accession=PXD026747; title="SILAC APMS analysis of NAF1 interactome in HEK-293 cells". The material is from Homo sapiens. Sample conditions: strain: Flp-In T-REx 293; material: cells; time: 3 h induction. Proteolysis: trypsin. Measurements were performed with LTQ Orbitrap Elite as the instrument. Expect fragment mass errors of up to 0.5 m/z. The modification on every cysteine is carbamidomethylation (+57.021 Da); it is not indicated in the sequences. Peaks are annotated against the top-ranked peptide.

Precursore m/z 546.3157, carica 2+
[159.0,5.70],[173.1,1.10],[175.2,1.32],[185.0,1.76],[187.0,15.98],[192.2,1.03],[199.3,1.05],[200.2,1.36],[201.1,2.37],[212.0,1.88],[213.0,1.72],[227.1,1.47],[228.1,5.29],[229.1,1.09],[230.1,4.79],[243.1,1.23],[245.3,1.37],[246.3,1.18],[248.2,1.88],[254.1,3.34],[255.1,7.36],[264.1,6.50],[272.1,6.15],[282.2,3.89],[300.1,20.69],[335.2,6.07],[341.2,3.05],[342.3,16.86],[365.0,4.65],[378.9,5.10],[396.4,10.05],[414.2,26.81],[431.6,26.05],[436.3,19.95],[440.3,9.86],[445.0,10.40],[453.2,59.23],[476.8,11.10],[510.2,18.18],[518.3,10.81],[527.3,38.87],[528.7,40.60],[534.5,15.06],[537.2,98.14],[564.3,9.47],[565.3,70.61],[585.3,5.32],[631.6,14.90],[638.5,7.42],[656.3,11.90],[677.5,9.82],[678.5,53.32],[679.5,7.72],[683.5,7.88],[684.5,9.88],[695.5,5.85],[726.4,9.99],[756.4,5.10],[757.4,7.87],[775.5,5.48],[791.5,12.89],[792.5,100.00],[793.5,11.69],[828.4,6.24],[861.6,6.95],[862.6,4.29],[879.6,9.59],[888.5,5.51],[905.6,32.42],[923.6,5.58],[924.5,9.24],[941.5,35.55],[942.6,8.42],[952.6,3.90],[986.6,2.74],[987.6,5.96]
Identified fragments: b(2) (187.0); a(3) (272.1); b(3)-H2O (282.2); b(3) (300.1); y(3) (335.2); b(4) (414.2); y(4) (436.3); y(8)^2 (453.2); b(5)-NH3 (510.2); b(5) (527.3); prec-H2O^2 (537.2); y(5) (565.3); b(6)-H2O (638.5); b(6) (656.3); y(6) (678.5); y(6) M+1 (679.5); b(7) (757.4); y(7)-NH3 (775.5); y(7) (792.5); y(7) M+1 (793.5); b(8) (828.4); y(8)-NH3 (888.5); y(8) (905.6); b(9)-H2O (923.6); b(9)-NH3 (924.5); b(9) (941.5); b(9) M+1 (942.6)
Proposed sequence: DALNIETAIK[Label:2H(4)]
Est. probability: 0.99
Competing matches: -
Formula: C47H78[2H]4N12O17 | Precursor mass error: -0.3 ppm | Cleavages seen: 8 of 9 | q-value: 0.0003